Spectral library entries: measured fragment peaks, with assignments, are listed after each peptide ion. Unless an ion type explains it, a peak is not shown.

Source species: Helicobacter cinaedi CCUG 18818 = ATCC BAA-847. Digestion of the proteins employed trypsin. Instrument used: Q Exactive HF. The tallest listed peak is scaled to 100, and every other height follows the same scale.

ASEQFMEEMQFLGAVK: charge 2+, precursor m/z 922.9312
101.071 15 imm Q
102.055 21 imm E
104.053 11 imm M
120.081 23 imm F
129.066 19 GA internal
129.102 24 y1-H2O
130.086 16 y1-NH3
131.081 10 a2
141.066 22 b2-H2O
147.113 39 y1
159.077 18 b2
199.071 20 SE-H2O internal
217.082 21 SE internal
240.098 52 EQ-H2O internal
246.181 26 y2
248.139 14 QF-CO internal
258.108 46 EQ internal
260.106 11 MQ internal
261.091 16 ME internal
270.108 52 b3-H2O
276.134 20 QF internal
288.117 16 b3
317.219 18 y3
327.129 12 SEQ-H2O internal
345.141 29 SEQ internal
371.138 9 EMQ-H2O internal
374.240 100 y4
389.147 10 EMQ internal
389.220 10 QFL internal
398.167 16 b4-H2O
407.175 15 QFM internal
416.178 31 b4
487.324 52 y5
535.252 10 a5
545.236 14 b5-H2O
563.246 25 b5
634.394 52 y6
745.426 20 y7-NH3
762.454 32 y7
770.375 11 y13-H2O²⁺
893.492 51 y8
1022.535 56 y9
1133.562 12 y10-H2O
1151.577 85 y10
1282.617 89 y11
1429.687 48 y12
Est. probability: 0.99

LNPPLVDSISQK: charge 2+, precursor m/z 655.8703
129.102 14 y1-H2O
130.087 6 y1-NH3
147.113 12 y1
183.149 9 PL-CO internal
200.139 3 a2
211.108 8 b2-NH3
211.144 7 PL internal
213.159 2 LV internal
216.098 2 SQ internal
228.134 17 b2
257.161 3 y2-H2O
258.144 4 y2-NH3
275.171 2 y2
308.196 6 PPL internal
362.203 9 y3
407.266 6 PPLV internal
425.237 4 PLVD internal
493.780 26 y9²⁺
522.292 9 PPLVD internal
533.304 3 y10-H2O²⁺
533.797 3 y10-NH3²⁺
542.306 100 y10²⁺
562.319 9 y5
609.324 6 PPLVDS internal
677.346 12 y6
776.414 18 y7
889.499 11 y8
968.534 3 y9-H2O
986.552 35 y9
1083.604 22 y10
Est. probability: 0.99

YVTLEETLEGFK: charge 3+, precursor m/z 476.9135
102.055 11 imm E
120.081 100 imm F
129.102 13 y1-H2O
130.086 8 y1-NH3
136.076 43 imm Y
147.113 20 y1
187.144 38 TL-CO internal
215.139 19 TL internal
235.145 35 a2
263.141 14 b2
346.176 19 b3-H2O
351.202 15 y3
364.186 16 b3
462.236 14 y4-H2O
480.246 27 y4
593.331 23 y5
Est. probability: 0.99

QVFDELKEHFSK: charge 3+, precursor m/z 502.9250
102.055 17 imm E
110.072 16 imm H
120.081 98 imm F
129.102 100 y1-H2O
130.086 32 y1-NH3
147.113 35 y1
200.139 25 a2
210.124 12 b2-H2O
216.134 8 y2-H2O
217.099 6 FS-H2O internal
234.144 25 y2
235.109 12 FS internal
245.077 12 DE internal
263.102 18 FD internal
267.110 10 EH internal
285.135 11 HF internal
381.215 19 y3
392.146 12 FDE internal
444.752 9 y7²⁺
472.217 19 b4-H2O
496.924 13 prec-H2O³⁺
497.252 7 prec-NH3³⁺
500.267 19 y4-H2O
509.274 6 y8²⁺
518.270 15 y4
566.785 25 y9²⁺
601.258 17 b5-H2O
629.303 12 y5-H2O
640.319 20 y10²⁺
647.317 24 y5
757.392 6 y6-H2O
775.412 19 y6
888.493 7 y7
Est. probability: 0.99

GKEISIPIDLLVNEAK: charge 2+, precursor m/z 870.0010
129.102 44 y1-H2O
147.113 9 y1
186.124 33 b2
218.150 9 y2
297.155 22 b3-H2O
315.166 30 b3
326.171 22 PID internal
428.254 17 b4
439.256 19 IPID internal
461.236 26 y4
497.270 11 b5-H2O
515.282 23 b5
552.340 24 PIDLL internal
560.305 19 y5
600.376 11 a6
610.359 9 b6-H2O
628.372 17 b6
651.412 11 PIDLLV internal
673.395 10 y6
786.478 12 y7
901.501 9 y8
1094.606 8 y10-NH3
1111.636 100 y10
1224.726 9 y11
1311.751 18 y12
Est. probability: 0.99

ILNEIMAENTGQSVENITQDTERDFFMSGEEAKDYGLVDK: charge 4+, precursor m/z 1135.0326
129.102 9 y1-H2O
130.086 7 y1-NH3
147.113 12 y1
199.180 37 a2
203.085 8 MA internal
216.098 27 NT internal
226.082 21 NE-H2O internal
227.175 31 b2
228.134 14 LN internal
244.093 72 NE internal
262.139 26 y2
329.182 8 NIT internal
332.127 8 MAE internal
339.167 11 LNE-H2O internal
341.218 36 b3
357.177 89 LNE internal
361.208 12 y3
442.267 20 a4
453.235 22 b4-NH3
470.261 100 b4
488.217 14 NEIM internal
531.316 11 y5
555.350 15 a5
583.345 20 b5
694.378 42 y6
705.839 7 y13²⁺
809.404 17 y7
937.507 9 y8
1008.535 12 y9
1169.538 16 b11-NH3
1226.557 9 y21²⁺
1323.641 10 y12
1341.101 25 y23²⁺
1397.648 8 y24²⁺
1398.141 14 y24²⁺ isotope
1410.666 13 y13
1454.664 13 y25²⁺
1510.675 13 y26-NH3²⁺
1519.184 17 y26²⁺
1541.716 7 y14
1568.721 8 y27²⁺
1603.723 9 y28-NH3²⁺
1612.233 14 y28²⁺
1612.731 40 y28²⁺ isotope
Est. probability: 0.99